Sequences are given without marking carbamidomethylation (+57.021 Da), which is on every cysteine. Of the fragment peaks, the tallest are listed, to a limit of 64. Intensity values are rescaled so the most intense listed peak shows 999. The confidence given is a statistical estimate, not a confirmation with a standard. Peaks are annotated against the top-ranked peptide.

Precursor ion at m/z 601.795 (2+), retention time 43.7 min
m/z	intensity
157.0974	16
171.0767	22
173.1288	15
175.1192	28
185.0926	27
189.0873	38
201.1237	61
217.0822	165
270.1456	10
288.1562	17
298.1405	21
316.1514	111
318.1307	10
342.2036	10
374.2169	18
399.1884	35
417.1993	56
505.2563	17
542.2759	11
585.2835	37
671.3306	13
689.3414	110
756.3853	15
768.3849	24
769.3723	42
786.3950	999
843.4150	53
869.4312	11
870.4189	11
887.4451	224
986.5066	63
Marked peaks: 175.1192 = y_1; 374.2169 = y_3; 505.2563 = y_4; 689.3414 = y_6; 786.3950 = y_7; 887.4451 = y_8; 986.5066 = y_9; 217.0822 = b_2; 316.1514 = b_3; 417.1993 = b_4; 585.2835 = y_5-NH3; 671.3306 = y_6-H2O; 768.3849 = y_7-H2O; 769.3723 = y_7-NH3; 869.4312 = y_8-H2O; 870.4189 = y_8-NH3; 298.1405 = b_3-H2O; 399.1884 = b_4-H2O; 189.0873 = a_2; 288.1562 = a_3; 157.0974 = internal-PS-CO; 173.1288 = internal-VT-CO; 185.0926 = internal-PS; 201.1237 = internal-VT
Best hit: TDVTPSPMAQR
Reliability: 0.99
Calculated monoisotopic mass: 1201.5761 Da | Intensity explained: 94% | Protein match: Uncharacterized protein (g.27274, A0A1B6FCZ9) | Residues: 53-63

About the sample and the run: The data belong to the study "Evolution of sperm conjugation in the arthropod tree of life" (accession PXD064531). Recorded for this sample: organism: Cuerna striata; material: spermatostyles (pooled from several males); extract: SDS-PAGE gel slice, in-gel tryptic digest; fraction: gel slice 3. The digesting enzyme was trypsin. The instrument used was Orbitrap Fusion Lumos.